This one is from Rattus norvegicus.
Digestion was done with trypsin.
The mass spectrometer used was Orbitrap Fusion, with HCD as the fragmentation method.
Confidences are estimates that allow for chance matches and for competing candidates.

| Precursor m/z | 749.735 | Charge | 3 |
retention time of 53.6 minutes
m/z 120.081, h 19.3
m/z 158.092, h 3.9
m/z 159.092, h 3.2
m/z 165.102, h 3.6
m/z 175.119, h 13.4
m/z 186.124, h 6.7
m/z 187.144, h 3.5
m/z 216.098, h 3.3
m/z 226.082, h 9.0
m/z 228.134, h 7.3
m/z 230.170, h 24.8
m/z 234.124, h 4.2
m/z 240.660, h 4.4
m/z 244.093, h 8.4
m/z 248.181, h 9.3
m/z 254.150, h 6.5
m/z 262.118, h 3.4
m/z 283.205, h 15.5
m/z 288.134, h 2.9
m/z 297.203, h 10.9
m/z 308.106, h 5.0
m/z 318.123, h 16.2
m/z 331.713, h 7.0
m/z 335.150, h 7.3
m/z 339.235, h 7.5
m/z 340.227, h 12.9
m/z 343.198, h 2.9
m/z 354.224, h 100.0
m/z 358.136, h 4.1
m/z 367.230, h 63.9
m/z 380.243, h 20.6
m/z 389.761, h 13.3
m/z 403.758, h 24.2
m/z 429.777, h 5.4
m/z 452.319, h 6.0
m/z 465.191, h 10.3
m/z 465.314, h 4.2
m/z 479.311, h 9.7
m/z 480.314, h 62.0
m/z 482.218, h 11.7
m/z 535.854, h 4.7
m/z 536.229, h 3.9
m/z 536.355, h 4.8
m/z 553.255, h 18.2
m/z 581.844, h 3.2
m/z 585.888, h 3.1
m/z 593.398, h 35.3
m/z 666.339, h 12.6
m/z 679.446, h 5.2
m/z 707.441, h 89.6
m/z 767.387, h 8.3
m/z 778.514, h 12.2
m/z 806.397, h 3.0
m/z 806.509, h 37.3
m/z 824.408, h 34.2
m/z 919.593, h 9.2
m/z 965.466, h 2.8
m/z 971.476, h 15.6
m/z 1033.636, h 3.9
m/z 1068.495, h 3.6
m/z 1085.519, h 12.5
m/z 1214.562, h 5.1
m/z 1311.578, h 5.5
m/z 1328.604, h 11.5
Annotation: 175.119 = y1; 335.150 = y2; 482.218 = y3; 553.255 = y4; 666.339 = y5; 767.387 = y6; 824.408 = y7; 971.476 = y8; 1085.519 = y9; 1214.562 = y10; 1328.604 = y11; 367.230 = b1; 480.314 = b2; 240.660 = b2++; 593.398 = b3; 297.203 = b3++; 707.441 = b4; 354.224 = b4++; 806.509 = b5; 403.758 = b5++; 919.593 = b6; 1033.636 = b7; 581.844 = b8++; 158.092 = y1-NH3; 318.123 = y2-NH3; 465.191 = y3-NH3; 536.229 = y4-NH3; 806.397 = y7-H2O; 1068.495 = y9-NH3; 1311.578 = y11-NH3; 339.235 = a1; 452.319 = a2; 679.446 = a4; 778.514 = a5; 216.098 = int(NE-CO); 226.082 = int(NE-H2O); 228.134 = int(LN); 234.124 = int(NF-CO); 244.093 = int(NE); 262.118 = int(NF); 308.106 = int(FC[Carbamidomethyl]); 343.198 = int(GTLA); 358.136 = int(NEN); 120.081 = F immonium; 230.170 = whole tag
Possible peptides:
1. [TMT6plex]-HLLNVINENFGTLAFC[Carbamidomethyl]R (near certain)
Molecular formula: C98[13C]4H160N27[15N]O27S
Share of listed intensity explained: 85%
Backbone bonds with an ion: 16 of 16
From protein: Methionine aminopeptidase 2 (Metap2, P38062)
Location: 401-417
Order not fixed by the main ion series: none